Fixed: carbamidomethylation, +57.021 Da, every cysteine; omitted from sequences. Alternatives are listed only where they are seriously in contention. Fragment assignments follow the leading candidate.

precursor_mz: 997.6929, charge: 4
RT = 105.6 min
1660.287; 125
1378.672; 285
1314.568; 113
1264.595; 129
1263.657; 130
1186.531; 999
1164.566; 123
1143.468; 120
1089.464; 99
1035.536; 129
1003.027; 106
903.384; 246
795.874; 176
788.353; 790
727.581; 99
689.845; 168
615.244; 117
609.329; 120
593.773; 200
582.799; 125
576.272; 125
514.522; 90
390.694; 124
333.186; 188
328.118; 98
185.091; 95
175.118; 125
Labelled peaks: 175.118 -> y1+ +R | 333.186 -> y3+ +AS | 576.272 -> y5+ +QD | 788.353 -> y7+ +PD | 903.384 -> y8+ +D | 1089.464 -> y10+ +SV | 1186.531 -> y11+ +P | 593.773 -> y11++ | 1314.568 -> y12+ +Q | 390.694 -> b7++ | 1035.536 -> b10+ +LAA | 1164.566 -> b11+ +E | 582.799 -> b11++ | 1263.657 -> b12+ +V | 1378.672 -> b13+ +D | 689.845 -> b13++ | 795.874 -> b15++ +PD | 185.091 -> int. PS
Top candidate: HLATGHYLAAEVDPDFEEECLEFQPSVDPDQDASR, probability 90%
Intensity explained: 81%
Cleavages seen: 14 of 34
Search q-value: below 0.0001
Protein: Inositol 1,4,5-trisphosphate-gated calcium channel ITPR1 (ITPR1, Q14643)
Residues: 307-341
Organism: Homo sapiens
Measured neutral mass: 3986.742 Da
Residues the ladder does not order: H1-Y7, L8-A10, P14-D15, F16-F23, S26-V27, P29-D30, Q31-D32, A33-S34

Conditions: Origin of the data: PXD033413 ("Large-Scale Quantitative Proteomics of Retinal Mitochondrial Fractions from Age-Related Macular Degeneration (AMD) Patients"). Species sampled: Homo sapiens. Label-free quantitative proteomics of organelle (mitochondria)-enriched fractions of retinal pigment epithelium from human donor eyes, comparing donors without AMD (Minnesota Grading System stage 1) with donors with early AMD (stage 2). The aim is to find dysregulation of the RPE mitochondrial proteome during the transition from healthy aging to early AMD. RPE pellets freeze/thawed, differential centrifugation to organelle-enriched fraction; surfactant cocktail extraction, precipitation, on-pellet tryptic digestion; nano-LC (65 cm C18, 180 min) Orbitrap Fusion Lumos DDA, HCD, 240k MS1 (IonStar label-free). Recorded for this sample: material: retinal pigment epithelium, organelle-enriched fraction; clinical group: no AMD (Minnesota Grading System stage 1). Enzymatic digestion was performed using trypsin. Recorded on Orbitrap Fusion Lumos.